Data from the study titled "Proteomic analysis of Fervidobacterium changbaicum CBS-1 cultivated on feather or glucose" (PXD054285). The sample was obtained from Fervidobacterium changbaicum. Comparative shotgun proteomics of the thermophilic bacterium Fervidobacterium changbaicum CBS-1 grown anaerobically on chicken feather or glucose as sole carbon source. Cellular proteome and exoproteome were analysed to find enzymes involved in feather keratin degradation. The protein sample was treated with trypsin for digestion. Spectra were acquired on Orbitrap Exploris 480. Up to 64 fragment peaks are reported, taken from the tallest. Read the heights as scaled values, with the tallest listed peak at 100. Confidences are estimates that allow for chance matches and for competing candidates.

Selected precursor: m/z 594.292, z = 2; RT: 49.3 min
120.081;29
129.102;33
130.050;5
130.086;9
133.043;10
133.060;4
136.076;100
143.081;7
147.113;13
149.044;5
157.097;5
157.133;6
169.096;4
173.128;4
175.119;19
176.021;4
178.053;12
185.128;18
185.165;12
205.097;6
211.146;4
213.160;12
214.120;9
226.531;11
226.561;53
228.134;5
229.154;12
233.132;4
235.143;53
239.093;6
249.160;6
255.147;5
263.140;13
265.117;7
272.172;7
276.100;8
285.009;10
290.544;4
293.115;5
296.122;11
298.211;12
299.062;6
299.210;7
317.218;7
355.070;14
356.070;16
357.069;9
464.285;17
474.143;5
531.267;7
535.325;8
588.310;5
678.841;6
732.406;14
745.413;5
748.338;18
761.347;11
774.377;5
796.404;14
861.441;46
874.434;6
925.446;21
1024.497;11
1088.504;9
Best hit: VYENM[+15.9949]AFGLK (99%)
Matched intensity: 47%; Cleavages seen: 7 of 9; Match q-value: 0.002; From protein: Sn-glycerol-3-phosphate ABC transporter ATP-binding protein UgpC (CBS1_00715, A0ABX5QPL4); Taxon: Fervidobacterium changbaicum; Order taken from the database: N4-M5, G8-L9
Ions assigned: imm. F = 120.081, y1-H2O = 129.102, y1-NH3 = 130.086, imm. Y = 136.076, y1 = 147.113, a2 = 235.143, b2 = 263.140, y3-H2O = 299.210, y3 = 317.218, y4 = 464.285, y5 = 535.325, y7-CH4SO = 732.406, y7 = 796.404, y8-CH4SO = 861.441, y8 = 925.446, y9 = 1088.504